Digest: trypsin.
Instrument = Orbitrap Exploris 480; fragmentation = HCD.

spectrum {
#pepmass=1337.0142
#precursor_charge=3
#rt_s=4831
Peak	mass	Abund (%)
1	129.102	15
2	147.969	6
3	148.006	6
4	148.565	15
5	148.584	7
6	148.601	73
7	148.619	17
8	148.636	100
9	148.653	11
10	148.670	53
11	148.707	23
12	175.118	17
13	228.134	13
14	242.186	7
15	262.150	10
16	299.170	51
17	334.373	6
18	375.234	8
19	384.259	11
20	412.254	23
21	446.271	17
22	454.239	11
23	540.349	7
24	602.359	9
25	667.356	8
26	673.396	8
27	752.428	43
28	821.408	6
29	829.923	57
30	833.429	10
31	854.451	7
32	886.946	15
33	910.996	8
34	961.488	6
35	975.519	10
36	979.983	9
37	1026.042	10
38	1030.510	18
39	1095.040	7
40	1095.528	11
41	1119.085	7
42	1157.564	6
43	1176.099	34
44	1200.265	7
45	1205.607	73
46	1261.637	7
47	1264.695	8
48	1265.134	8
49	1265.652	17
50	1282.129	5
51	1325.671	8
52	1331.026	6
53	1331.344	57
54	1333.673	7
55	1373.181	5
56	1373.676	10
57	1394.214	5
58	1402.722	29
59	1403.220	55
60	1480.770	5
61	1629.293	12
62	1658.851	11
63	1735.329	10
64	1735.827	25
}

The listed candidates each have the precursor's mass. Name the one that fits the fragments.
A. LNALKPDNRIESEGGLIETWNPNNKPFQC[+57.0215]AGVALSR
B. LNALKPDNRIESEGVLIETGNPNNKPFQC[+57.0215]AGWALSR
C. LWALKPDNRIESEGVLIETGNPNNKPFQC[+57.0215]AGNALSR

A, namely LNALKPDNRIESEGGLIETWNPNNKPFQC[+57.0215]AGVALSR. Matched fragment ions of the b and y series: 33 for A, 15 for B and 4 for C.

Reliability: 99%
Explained peaks:
y1	175.118
b2	228.134
internal LK	242.186
y2	262.150
b3	299.170
y3	375.234
a4	384.259
b4	412.254
y4	446.271
internal PNNK	454.239
b5	540.349
y6	602.359
y12(2+)	667.356
y7	673.396
b7	752.428
y15-17(2+)	821.408
y15(2+)	829.923
y8	833.429
b16(2+)	854.451
y16(2+)	886.946
b17(2+)	910.996
y9	961.488
b18(2+)	975.519
y17(2+)	979.983
b19(2+)	1026.042
y18(2+)	1030.510
b20(2+)	1119.085
b21(2+)	1176.099
y11	1205.607
b11	1264.695
y23(2+)	1265.134
parent-17(3+)	1331.344
y25(2+)	1373.181
y25(2+) M+1	1373.676
b25-17(2+)	1394.214
b25(2+)	1402.722
b25(2+) M+1	1403.220
b13	1480.770
y29(2+)	1629.293
y15	1658.851
y31(2+)	1735.329
y31(2+) M+1	1735.827